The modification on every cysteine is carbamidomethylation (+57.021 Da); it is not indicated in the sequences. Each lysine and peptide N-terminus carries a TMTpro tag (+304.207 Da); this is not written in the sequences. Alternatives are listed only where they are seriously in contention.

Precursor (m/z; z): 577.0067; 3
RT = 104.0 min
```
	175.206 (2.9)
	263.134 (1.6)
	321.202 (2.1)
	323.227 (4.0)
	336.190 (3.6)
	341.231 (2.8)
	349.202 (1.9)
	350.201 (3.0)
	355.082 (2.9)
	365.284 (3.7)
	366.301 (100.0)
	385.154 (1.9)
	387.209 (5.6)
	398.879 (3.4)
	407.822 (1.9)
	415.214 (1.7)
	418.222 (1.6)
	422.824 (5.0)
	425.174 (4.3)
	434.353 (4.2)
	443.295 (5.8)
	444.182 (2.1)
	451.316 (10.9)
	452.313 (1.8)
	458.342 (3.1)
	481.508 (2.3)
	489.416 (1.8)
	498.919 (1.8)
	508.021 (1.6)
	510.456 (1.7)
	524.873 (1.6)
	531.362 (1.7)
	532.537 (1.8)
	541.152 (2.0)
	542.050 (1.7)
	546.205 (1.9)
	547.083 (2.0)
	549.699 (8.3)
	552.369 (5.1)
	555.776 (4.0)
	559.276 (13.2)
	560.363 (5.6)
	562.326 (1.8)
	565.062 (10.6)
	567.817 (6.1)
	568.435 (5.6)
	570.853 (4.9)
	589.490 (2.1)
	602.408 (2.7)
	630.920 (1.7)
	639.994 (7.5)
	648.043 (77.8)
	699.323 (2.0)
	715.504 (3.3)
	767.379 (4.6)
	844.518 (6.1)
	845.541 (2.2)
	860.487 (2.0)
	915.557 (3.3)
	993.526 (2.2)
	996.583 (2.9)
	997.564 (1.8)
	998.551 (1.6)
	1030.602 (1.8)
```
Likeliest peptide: ILALEADM(ox)TK
Probability correct: 90%
Chemical formula: C64[13C]14H135N13[15N]4O23S
Mass error: -0.3 ppm
Explained intensity: 11%
Bonds covered: 8 of 9
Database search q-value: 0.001
Observed mass: 1727.998 Da
Assignments: y_1 451.316; y_2 552.369; y_3^2 350.201; b_2 531.362; b_3 602.408; b_4 715.504; b_5 844.518; b_6 915.557; b_7 1030.602; y_7-NH3^2 555.776; y_1 iso1 452.313

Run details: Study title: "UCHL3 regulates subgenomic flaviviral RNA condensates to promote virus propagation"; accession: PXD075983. Sample source (organism): Homo sapiens. The study asks which host proteins associate with Zika virus subgenomic flaviviral RNA (sfRNA) during infection. HEK293 cells expressing a BoxB-tagged sfRNA or a control RNA motif together with the BASU biotin ligase were infected with Zika virus or mock-infected, and biotinylated proteins were captured on streptavidin and quantified by isobaric-labelled LC-MS/MS. Biotin-labelled proteins captured on streptavidin magnetic beads, eluted by boiling, digested, TMT labelled, peptides fractionated; LC-MS/MS on Q Exactive Orbitrap. Enzyme used for proteolysis: trypsin. MS/MS on Q Exactive HF, fragmentation by CID.